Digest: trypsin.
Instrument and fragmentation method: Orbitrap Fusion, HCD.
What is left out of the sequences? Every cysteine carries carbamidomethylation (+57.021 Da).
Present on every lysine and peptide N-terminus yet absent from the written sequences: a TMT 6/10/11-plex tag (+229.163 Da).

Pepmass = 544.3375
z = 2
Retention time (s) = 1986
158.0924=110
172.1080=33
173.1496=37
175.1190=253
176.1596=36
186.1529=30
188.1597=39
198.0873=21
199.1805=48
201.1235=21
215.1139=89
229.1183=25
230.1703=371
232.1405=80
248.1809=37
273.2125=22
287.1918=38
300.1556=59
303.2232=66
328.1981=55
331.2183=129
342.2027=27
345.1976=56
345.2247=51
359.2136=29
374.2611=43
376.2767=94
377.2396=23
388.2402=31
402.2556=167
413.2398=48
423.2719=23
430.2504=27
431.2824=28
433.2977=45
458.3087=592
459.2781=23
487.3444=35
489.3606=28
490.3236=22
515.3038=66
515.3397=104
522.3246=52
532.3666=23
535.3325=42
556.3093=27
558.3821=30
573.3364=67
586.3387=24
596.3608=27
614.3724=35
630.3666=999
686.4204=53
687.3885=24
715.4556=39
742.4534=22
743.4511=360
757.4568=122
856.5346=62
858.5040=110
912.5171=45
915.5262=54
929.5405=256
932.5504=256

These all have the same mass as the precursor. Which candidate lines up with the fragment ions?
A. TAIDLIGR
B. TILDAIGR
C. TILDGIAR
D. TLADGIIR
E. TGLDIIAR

It is A, TAIDLIGR.

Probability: 95%
Alternatives: TALDLLGR - 5%
Annotation, taking the likeliest candidate: 158.0924 is y1-NH3; 175.1190 is y1; 201.1235 is int(ID-CO); 215.1139 is y2-NH3; 229.1183 is int(ID); 230.1703 is whole tag; 232.1405 is y2; 300.1556 is int(AID); 303.2232 is a1; 328.1981 is y3-NH3; 331.2183 is b1; 342.2027 is int(IDL); 345.2247 is y3; 374.2611 is a2; 402.2556 is b2; 413.2398 is int(AIDL); 458.3087 is y4; 487.3444 is a3; 515.3397 is b3; 535.3325 is prec-H2O++; 556.3093 is y5-NH3; 573.3364 is y5; 630.3666 is b4; 686.4204 is y6; 715.4556 is a5; 743.4511 is b5; 757.4568 is y7; 856.5346 is b6